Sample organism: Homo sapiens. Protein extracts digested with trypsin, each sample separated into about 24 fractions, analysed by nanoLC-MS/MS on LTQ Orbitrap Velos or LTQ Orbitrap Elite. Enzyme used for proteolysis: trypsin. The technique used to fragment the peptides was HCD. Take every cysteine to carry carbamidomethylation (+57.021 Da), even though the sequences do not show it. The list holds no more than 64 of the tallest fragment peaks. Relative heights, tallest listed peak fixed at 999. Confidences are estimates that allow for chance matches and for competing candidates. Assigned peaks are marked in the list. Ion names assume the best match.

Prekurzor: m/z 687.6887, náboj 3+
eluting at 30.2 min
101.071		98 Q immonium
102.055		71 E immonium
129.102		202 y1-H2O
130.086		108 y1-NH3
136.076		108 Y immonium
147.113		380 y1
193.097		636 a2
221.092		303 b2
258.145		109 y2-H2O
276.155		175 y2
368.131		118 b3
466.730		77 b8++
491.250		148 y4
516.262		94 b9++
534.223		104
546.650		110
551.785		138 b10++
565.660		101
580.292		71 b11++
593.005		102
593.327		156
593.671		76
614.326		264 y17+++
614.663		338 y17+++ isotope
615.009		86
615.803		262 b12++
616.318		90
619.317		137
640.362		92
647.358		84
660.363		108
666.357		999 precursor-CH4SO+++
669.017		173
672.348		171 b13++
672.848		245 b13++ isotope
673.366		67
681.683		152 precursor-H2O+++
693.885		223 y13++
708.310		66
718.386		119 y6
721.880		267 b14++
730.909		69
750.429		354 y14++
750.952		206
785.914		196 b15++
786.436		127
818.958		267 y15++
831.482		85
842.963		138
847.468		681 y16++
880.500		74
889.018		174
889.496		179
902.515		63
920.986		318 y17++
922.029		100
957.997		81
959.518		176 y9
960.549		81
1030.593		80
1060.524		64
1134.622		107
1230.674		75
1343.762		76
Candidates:
* GYM(ox)GHLTRVAGALVQNTEK (confidence 0.99)
PTMs: oxidation on M3
Chemical formula: C88H145N27O28S
Bond coverage: 15 of 18
Protein: Serine/threonine-protein phosphatase 6 regulatory subunit 1 (PPP6R1, Q9UPN7)
Organism: Homo sapiens
Measured neutral mass: 2060.044 Da
Order not shown by the fragments: G1-Y2, T7-R8, N16-T17